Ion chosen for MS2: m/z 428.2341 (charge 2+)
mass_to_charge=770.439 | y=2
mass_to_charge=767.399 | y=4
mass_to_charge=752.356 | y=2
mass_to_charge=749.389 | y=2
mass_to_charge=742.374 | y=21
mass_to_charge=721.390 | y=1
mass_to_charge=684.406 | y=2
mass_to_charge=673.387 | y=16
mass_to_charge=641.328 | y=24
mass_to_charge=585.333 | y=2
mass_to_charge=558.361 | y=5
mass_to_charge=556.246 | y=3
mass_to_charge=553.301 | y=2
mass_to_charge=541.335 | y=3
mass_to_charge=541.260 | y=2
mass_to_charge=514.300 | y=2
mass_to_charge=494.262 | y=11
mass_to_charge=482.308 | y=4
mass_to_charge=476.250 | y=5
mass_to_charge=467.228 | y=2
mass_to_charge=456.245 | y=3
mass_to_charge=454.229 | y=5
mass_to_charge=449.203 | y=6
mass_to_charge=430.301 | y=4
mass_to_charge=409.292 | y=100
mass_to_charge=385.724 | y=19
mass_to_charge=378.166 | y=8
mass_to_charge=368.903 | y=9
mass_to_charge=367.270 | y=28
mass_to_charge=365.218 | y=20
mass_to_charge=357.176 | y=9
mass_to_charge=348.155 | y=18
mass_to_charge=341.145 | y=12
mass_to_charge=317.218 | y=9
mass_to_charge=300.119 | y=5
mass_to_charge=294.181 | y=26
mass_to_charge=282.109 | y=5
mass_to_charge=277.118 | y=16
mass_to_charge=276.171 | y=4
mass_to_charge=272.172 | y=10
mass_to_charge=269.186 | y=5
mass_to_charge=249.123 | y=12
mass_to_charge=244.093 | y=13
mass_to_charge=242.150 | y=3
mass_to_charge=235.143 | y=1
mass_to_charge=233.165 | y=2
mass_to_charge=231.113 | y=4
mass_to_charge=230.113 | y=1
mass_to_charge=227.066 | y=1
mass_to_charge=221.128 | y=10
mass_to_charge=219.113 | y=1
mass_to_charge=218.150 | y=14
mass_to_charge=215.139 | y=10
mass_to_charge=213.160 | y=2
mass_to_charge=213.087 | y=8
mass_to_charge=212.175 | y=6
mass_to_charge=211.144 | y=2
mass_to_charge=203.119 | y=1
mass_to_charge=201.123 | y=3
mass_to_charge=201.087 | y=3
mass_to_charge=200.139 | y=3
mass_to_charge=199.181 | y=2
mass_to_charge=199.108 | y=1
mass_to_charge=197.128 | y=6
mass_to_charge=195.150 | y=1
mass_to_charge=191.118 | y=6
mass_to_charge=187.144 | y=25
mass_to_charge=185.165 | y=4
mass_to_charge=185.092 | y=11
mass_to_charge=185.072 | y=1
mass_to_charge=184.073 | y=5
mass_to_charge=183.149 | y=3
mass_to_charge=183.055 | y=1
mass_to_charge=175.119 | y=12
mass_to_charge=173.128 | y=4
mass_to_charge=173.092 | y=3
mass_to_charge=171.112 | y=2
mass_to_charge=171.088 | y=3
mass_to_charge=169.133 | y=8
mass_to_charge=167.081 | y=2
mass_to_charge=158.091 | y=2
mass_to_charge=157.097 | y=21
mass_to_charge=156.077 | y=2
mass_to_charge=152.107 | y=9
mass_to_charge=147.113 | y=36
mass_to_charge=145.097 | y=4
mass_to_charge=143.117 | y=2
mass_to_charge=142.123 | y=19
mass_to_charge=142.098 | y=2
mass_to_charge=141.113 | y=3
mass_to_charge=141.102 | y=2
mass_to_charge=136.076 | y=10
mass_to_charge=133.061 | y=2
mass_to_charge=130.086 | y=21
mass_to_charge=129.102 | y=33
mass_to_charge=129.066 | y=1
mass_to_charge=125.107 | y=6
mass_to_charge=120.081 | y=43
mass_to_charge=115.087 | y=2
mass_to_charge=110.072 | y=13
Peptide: LTFEAFK, probability 0.99
Formula: C42H62N8O11; Precursor error: -0.2 ppm; Share of listed intensity explained: 37%; Cleavages seen: 6 of 6; Neutral mass: 854.454 Da; Cleavage: one end was not made by the enzyme
Assignments: 120.081 [immonium F] | 129.102 [y1-H2O] | 130.086 [y1-NH3] | 147.113 [y1] | 187.144 [a2] | 197.128 [b2-H2O] | 215.139 [b2] | 276.171 [y2-H2O] | 294.181 [y2] | 348.155 [int(FEA)] | 365.218 [y3] | 378.166 [int(TFE)] | 449.203 [int(TFEA)] | 476.250 [y4-H2O] | 494.262 [y4] | 641.328 [y5] | 742.374 [y6]

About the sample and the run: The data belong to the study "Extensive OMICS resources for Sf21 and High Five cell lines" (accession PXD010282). Species listed for the study: Spodoptera frugiperda and Trichoplusia ni. Conditions of this sample: strain: Sf21; material: cells; extract: tryptic peptides, high pH reversed-phase prefractionated; method: MaxQuant Andromeda peak list, HCD FTMS. The digesting enzyme was trypsin. Fragment peaks have been charge-reduced to 1+ wherever their charge could be determined.